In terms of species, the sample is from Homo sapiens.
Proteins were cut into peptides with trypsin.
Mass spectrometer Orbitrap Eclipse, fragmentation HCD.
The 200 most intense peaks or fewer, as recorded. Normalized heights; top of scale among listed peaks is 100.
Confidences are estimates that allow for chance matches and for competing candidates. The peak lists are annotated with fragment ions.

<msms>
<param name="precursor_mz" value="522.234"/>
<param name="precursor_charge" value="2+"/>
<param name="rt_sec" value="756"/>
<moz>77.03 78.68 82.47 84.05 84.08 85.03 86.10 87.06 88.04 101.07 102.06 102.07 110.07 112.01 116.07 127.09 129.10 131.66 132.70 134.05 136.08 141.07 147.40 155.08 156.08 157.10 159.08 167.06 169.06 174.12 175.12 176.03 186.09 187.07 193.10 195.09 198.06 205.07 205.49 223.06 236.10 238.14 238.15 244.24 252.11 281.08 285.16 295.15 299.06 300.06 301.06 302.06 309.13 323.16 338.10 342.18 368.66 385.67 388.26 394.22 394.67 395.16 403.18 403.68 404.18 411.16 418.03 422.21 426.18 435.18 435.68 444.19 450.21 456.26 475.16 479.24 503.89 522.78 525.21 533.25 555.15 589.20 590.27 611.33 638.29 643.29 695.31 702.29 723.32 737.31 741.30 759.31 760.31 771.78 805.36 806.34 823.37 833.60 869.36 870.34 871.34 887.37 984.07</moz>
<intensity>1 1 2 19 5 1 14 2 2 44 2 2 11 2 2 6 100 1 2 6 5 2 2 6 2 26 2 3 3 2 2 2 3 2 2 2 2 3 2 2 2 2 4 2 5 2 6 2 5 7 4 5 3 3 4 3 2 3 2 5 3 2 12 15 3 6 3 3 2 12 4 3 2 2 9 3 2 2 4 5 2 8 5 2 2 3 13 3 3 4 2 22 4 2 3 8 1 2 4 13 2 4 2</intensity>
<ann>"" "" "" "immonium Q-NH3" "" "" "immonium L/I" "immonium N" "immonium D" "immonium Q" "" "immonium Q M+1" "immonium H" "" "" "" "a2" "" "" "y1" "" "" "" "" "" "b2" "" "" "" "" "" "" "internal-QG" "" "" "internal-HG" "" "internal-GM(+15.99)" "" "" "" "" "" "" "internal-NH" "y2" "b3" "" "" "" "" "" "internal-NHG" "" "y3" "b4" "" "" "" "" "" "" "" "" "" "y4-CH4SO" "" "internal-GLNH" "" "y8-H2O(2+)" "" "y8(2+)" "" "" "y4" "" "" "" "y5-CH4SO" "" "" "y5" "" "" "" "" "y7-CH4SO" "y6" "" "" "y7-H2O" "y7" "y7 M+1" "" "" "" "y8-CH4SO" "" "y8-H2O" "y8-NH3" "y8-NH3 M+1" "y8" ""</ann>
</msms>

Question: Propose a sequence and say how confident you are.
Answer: {"GVQGLNHGM(+15.99)D": "99%"}

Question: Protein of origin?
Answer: Suprabasin (SBSN, Q6UWP8), residues 86 to 95.